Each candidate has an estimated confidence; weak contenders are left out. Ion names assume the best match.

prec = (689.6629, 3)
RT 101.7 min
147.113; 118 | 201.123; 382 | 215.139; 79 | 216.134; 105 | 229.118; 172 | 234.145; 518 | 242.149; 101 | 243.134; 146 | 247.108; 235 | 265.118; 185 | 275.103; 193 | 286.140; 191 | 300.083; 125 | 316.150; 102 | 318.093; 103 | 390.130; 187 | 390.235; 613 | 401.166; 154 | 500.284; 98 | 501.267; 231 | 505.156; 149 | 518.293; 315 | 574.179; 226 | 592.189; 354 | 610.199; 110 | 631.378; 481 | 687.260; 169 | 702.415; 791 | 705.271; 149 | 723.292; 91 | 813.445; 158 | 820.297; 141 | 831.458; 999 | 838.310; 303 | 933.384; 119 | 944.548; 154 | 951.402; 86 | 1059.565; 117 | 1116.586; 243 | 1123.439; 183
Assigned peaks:
y(1)+	147.11
internal-SI	201.12
internal-IE-CO	215.14
y(2)-H2O+	216.13
internal-ID	229.12
y(2)+	234.15
internal-LQ	242.15
internal-IE	243.13
a(2)+	265.12
b(2)-H2O+	275.10
internal-DLG	286.14
internal-DDS-H2O	300.08
internal-DSI	316.15
internal-DDS	318.09
b(3)-H2O+	390.13
y(4)+	390.24
internal-DLGD	401.17
y(5)-H2O+	500.28
y(5)-NH3+	501.27
b(4)-H2O+	505.16
y(5)+	518.29
b(5)-H2O+	592.19
b(5)+	610.20
y(6)+	631.38
y(7)+	702.42
b(6)-H2O+	705.27
y(8)-H2O+	813.45
b(7)-H2O+	820.30
y(8)+	831.46
b(7)+	838.31
b(8)-H2O+	933.38
y(9)+	944.55
b(8)+	951.40
y(10)+	1059.57
y(11)+	1116.59
b(10)+	1123.44
Sequences that fit:
1) EYDDSIDLGDIEALQGVSK 99%
Formula: C88H139N21O36
Calculated mass: 2065.9692 Da
Explained intensity: 92%
Protein: Zinc-dependent sulfurtransferase SufU (sufU, O32163)
Protein's organism: Bacillus subtilis
Precursor neutral mass: 2065.967 Da
Residues the ladder does not order: E1-S5, I6-D7, G16-V17

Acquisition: The study's record names Escherichia coli and Bacillus subtilis subsp. subtilis 6051-HGW. Sample details: strain: ATCC 6051; material: cells; medium: Bacillus minimal medium with glucose; treatment: glucose-2-13C labeling; dose: 0% 13C2 glucose (natural abundance). Protease used: trypsin. Spectra were acquired by HCD fragmentation; the instrument was Q Exactive Plus.